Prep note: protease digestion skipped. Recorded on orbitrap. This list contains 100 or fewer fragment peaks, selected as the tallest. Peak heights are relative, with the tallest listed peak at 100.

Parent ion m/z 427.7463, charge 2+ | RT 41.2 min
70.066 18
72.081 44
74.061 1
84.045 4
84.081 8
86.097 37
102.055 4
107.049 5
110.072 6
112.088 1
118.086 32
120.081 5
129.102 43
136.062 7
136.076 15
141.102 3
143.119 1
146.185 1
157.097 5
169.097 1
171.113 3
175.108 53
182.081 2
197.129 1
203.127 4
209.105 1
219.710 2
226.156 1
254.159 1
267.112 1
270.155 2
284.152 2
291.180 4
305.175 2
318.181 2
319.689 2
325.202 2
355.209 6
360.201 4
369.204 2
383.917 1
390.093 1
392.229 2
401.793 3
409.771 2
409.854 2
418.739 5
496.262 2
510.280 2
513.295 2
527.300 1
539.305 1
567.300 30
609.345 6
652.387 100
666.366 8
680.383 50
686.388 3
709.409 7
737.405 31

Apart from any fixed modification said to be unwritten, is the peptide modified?
Negative.

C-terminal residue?
Valine, V.

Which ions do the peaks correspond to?
118.09,y1 +V
175.11,y2 +G
686.39,y7
392.23,y8²⁺ +P
169.10,b2 +AP
325.20,b3 +R
510.28,b5 +QG
567.30,b6 +G
284.15,b6²⁺
680.38,b7 +L
737.41,b8 +G
369.20,b8²⁺
157.10,y2-H2O
360.20,b8-H2O²⁺
141.10,a2
539.31,a6
652.39,a7
709.41,a8
418.74,parent-H2O²⁺
143.12,internal GL-CO
171.11,internal GL
254.16,internal PR
496.26,internal PRQGG
609.35,internal PRQGGL
70.07,P immonium
72.08,V immonium
84.05,Q-NH3 immonium
86.10,L/I immonium
112.09,R-NH3 immonium

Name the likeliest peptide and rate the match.
APRQGGLGV, high

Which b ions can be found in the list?
b2, b3, b5, b6, b7 and b8.

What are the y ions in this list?
y1, y2, y7 and y8.

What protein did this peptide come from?
Coiled-coil domain-containing protein 184 (CCDC184, Q52MB2), residues 96 to 104.